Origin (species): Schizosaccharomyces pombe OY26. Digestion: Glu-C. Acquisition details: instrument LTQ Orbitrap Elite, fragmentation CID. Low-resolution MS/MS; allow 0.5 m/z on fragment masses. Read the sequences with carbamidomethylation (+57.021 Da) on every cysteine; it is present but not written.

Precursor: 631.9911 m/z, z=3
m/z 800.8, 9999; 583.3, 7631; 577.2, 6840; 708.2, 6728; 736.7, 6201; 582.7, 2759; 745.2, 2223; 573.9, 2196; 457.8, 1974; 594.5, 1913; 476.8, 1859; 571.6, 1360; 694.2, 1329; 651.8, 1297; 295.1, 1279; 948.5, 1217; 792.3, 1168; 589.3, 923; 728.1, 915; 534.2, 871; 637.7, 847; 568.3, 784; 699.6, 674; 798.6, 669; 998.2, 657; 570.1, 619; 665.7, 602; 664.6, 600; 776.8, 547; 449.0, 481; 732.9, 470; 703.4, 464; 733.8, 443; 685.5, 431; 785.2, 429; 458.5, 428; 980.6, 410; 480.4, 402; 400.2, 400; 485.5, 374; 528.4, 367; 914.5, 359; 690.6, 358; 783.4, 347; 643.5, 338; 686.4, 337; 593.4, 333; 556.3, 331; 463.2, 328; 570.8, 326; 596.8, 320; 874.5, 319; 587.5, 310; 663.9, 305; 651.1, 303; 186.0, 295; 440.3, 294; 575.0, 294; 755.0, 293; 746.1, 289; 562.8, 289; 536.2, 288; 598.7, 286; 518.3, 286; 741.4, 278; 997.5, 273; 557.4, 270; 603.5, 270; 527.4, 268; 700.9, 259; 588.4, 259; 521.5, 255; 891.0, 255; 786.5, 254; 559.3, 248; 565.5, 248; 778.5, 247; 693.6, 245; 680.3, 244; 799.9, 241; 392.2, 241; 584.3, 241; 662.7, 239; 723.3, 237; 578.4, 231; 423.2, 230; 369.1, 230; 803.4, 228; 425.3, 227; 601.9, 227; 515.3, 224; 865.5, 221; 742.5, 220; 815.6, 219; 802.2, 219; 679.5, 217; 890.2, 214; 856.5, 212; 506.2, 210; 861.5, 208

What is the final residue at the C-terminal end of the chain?
Glutamate, E.

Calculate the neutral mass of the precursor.
1892.951 Da, which is the difference m/z − 1.00728 multiplied by 3.

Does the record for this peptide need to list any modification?
Negative.

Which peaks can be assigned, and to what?
m/z 295.1: y2
m/z 423.2: y3
m/z 457.8: b8 2+
m/z 534.2: b14 3+
m/z 583.3: b15 3+
m/z 593.4: y5
m/z 651.8: b11 2+
m/z 708.2: b12 2+
m/z 736.7: b13 2+
m/z 800.8: b14 2+
m/z 914.5: b8
m/z 980.6: y8

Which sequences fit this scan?
1) GERARTKDCNLLGKFE (confidence 99%)

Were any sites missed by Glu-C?
missed=1; after E2.

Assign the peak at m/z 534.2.
The peak at m/z 534.2 belongs to b14 3+, i.e. the first 14 residues (GERARTKDCNLLGK), charge 3+.